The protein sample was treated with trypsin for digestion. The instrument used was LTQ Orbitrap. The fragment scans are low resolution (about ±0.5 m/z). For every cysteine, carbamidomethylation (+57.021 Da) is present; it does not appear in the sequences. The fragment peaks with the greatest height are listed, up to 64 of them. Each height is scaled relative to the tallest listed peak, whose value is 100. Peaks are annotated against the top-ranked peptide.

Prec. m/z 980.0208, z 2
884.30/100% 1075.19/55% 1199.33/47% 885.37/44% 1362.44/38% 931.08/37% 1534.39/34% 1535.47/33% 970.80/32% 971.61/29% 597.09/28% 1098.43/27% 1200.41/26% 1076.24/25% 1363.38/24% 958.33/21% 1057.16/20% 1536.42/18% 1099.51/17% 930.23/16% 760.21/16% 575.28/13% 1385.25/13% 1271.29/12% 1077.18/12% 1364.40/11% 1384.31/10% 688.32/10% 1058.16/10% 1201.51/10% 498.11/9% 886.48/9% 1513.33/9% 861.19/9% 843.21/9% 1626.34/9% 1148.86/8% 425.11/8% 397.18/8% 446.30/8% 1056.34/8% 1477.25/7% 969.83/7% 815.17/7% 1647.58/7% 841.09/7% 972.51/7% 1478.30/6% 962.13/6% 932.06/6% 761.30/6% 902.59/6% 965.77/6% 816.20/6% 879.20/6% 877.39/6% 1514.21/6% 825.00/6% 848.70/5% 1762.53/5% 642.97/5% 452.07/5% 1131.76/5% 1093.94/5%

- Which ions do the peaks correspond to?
  575.28 -> y5, 688.32 -> y6, 884.30 -> y8, 1098.43 -> y10, 1199.33 -> y11, 1362.44 -> y12, 1534.39 -> y14, 1647.58 -> y15, 1762.53 -> y16, 930.23 -> y17++, 425.11 -> b4, 597.09 -> b6, 760.21 -> b7, 861.19 -> b8, 1075.19 -> b10, 1271.29 -> b12, 1384.31 -> b13, 1513.33 -> b14, 1626.34 -> b15, 815.17 -> y15-H2O++, 843.21 -> b8-H2O, 958.33 -> b9-H2O, 1057.16 -> b10-H2O, 397.18 -> a4, 970.80 -> precursor-H2O++, 761.30 -> b7 13C, 885.37 -> y8 13C, 1058.16 -> b10-H2O 13C, 1076.24 -> b10 13C, 1099.51 -> y10 13C, 1200.41 -> y11 13C, 1363.38 -> y12 13C, 1514.21 -> b14 13C, 1535.47 -> y14 13C

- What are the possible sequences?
  VPDIGDYTDVPVIEISVK [confident]

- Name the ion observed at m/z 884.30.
  m/z 884.30 is due to y8, that is, the last 8 residues (PVIEISVK), charge 1+.

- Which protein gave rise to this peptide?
  Acetyltransferase component of pyruvate dehydrogenase complex (aceF, A0A7X2HMK5, Ralstonia pickettii), residues 128 to 145.

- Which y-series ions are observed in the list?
  y5, y6, y8, y10, y11, y12, y14, y15, y16 and y17.